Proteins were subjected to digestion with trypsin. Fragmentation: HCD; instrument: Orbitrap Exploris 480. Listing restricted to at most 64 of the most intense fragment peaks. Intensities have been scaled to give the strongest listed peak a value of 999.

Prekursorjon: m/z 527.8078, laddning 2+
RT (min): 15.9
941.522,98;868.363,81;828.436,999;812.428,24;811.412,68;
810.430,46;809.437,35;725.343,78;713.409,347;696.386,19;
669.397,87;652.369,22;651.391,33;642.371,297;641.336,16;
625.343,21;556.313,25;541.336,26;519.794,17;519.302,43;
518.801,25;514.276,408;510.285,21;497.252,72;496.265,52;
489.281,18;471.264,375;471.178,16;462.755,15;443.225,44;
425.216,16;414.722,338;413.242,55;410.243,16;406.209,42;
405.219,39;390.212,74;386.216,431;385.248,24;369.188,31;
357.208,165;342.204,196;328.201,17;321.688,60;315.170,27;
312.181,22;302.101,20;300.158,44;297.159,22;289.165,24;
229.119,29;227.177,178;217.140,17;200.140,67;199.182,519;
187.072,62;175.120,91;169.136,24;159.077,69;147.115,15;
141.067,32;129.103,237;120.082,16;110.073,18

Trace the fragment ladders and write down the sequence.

The precursor at m/z 527.8078, charge 2+, has a neutral mass of 1053.601 Da.

Reading from the C-terminal end, the y series starts at water plus a proton (19.018):
y1 175.120: +156.102 = R
y2 289.165: +114.045 = N
y3 386.216: +97.051 = P
y4 514.276: +128.060 = Q
y5 642.371: +128.095 = K
y6 713.409: +71.038 = A
y7 828.436: +115.027 = D
y8 941.522: +113.086 = L/I
Step from the last y ion to MH+: 113.09 = L/I

b series (read from the N-terminus; start 1.007, a proton):
b2 227.177: +226.170 = maybe L/I + L/I
b3 342.204: +115.027 = D
b4 413.242: +71.038 = A
b5 541.336: +128.094 = K
b6 669.397: +128.061 = Q
Last b ion to whole peptide (MH+, less water): 367.20 = an unassigned stretch

The match is LLDAKQPNR (calculated mass 1053.593 Da). Caveat: nothing in these steps tells L from I.

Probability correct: 0.99
Matched peaks: 159.08 is internal DA-CO; 175.12 is y(1); 187.07 is internal DA; 199.18 is a(2); 200.14 is internal AK; 227.18 is b(2); 229.12 is internal LD; 289.17 is y(2); 300.16 is internal LDA; 315.17 is internal DAK; 321.69 is y(5) 2+; 328.20 is internal AKQ; 342.20 is b(3); 357.21 is y(6) 2+; 369.19 is y(3)-NH3; 385.25 is a(4); 386.22 is y(3); 406.21 is y(7)-NH3 2+; 413.24 is b(4); 414.72 is y(7) 2+; 443.23 is internal DAKQ; 462.76 is y(8)-NH3 2+; 471.26 is y(8) 2+; 496.27 is y(4)-H2O; 497.25 is y(4)-NH3; 514.28 is y(4); 518.80 is precursor-H2O 2+; 541.34 is b(5); 625.34 is y(5)-NH3; 642.37 is y(5); 651.39 is b(6)-H2O; 652.37 is b(6)-NH3; 669.40 is b(6); 696.39 is y(6)-NH3; 713.41 is y(6); 810.43 is y(7)-H2O; 811.41 is y(7)-NH3; 828.44 is y(7); 941.52 is y(8)